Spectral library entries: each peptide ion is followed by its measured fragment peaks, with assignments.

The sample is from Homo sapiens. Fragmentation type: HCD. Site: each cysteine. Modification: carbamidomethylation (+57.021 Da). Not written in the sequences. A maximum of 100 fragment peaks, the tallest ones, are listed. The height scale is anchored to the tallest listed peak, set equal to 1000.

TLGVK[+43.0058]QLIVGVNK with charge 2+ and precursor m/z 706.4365
  101.071 81 imm(Q)
  110.071 39
  120.081 48
  127.087 131
  129.102 418 y1-18
  129.111 19
  130.086 52 y1-17
  136.076 17
  142.123 12
  143.118 51 int LG-28
  147.113 117 y1
  155.081 14
  157.097 66 int GV
  169.133 42
  171.113 20 int LG
  172.108 18
  174.124 15
  175.119 16
  187.144 1000 a2
  197.128 83 b2-18
  209.091 23
  211.142 13
  215.139 375 b2
  226.117 92
  242.149 16 int QL
  243.145 37 y2-18
  244.129 108 y2-17
  254.148 12 b3-18
  255.143 13
  261.155 421 y2
  266.150 55
  271.140 16 int GVN
  271.177 12 int VK[+43.0058]
  272.160 435 b3
  283.140 87
  300.167 22 int K[+43.0058]Q
  310.212 12
  311.169 36
  325.223 16
  326.243 14 int LIV
  328.196 64 int GVK[+43.0058]
  343.234 133 a4
  353.217 13 b4-18
  355.232 15 int QLI
  360.223 67 y3
  371.229 75 b4
  382.207 13
  388.257 32
  396.223 49
  400.220 14 y4-17
  413.250 20 int K[+43.0058]QL
  417.244 455 y4
  425.239 21
  426.766 13
  482.325 12
  494.297 20
  499.821 22
  507.290 22
  509.309 16
  512.312 15
  512.807 19 y9-17^2+
  516.313 362 y5
  521.324 63 y9^2+
  524.319 20 b5-18
  526.333 17 int K[+43.0058]QLI
  535.290 14
  542.333 14 b5
  552.311 49
  569.338 14
  577.865 103
  599.361 14
  629.397 209 y6
  634.408 39
  639.420 34
  653.363 15 b6-17
  662.445 12
  665.398 40
  675.919 14
  676.419 19
  684.930 307
  689.416 13
  729.931 13
  742.482 243 y7
  748.437 14
  756.473 13
  764.463 17
  766.448 38 b7-17
  782.488 16
  821.413 16
  852.525 23
  853.521 113 y8-17
  870.538 279 y8
  896.552 14 b8
  952.605 17
  998.632 111
  1024.621 153 y9-17
  1041.641 145 y9
  1154.725 79
  1180.713 113 y11-17
  1197.733 119 y11
Probability correct: 99%

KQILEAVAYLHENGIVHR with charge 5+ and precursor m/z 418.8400
  110.073 138 imm(H)
  129.104 230
  130.052 34
  130.088 26
  136.078 166 imm(Y)
  143.120 266
  147.115 67
  149.025 31
  155.083 26
  171.115 108
  173.094 33
  175.121 142 y1
  185.167 377
  197.167 81
  199.183 758
  201.090 31
  206.129 35 y3^2+
  207.116 145
  213.163 242
  214.163 26
  226.158 183
  227.179 379
  229.122 45
  234.126 29
  235.111 80
  239.153 33 b2-18
  240.138 53 b2-17
  242.153 62 int AVA
  244.169 372
  249.163 36
  251.153 84
  254.154 45
  257.164 56 b2
  267.112 48
  282.148 55
  312.182 143 y2
  325.227 28
  326.249 108
  328.191 244
  341.218 35
  341.712 27
  342.206 43
  343.240 36
  350.219 1000
  352.239 89 b3-18
  353.222 75 b3-17
  355.243 25
  357.193 38
  359.215 46
  370.250 351 b3
  380.197 34 int LHE
  380.860 233
  387.211 63
  407.734 61
  410.231 25
  411.252 295 y3
  414.217 36 int YLH
  428.274 40
  436.905 47 y11^3+
  441.277 59
  455.342 24 a4
  456.270 200
  458.265 25
  464.277 127
  465.272 25
  466.310 33 b4-17
  472.240 30
  472.747 51 y8-17^2+
  474.281 143
  481.258 376 y8^2+
  483.336 172 b4
  485.256 40 int AYLH
  513.812 440
  524.340 33 y4
  529.288 31 y9-17^2+
  537.801 162 y9^2+
  553.330 30
  570.353 102
  571.287 79
  581.361 91 y5
  602.381 105
  610.823 29 y10-17^2+
  612.380 128 b5
  614.302 31
  619.334 150 y10^2+
  646.343 39 y11-17^2+
  654.853 281 y11^2+
  683.419 109 b6
  684.390 87
  695.403 155 y6
  699.432 399
  704.386 32 y12^2+
  783.455 119
  785.356 68
  807.428 28 y7-17
  814.460 214
  824.448 235 y7
  896.548 25
  927.544 113
  961.509 115 y8
Probability correct: 99%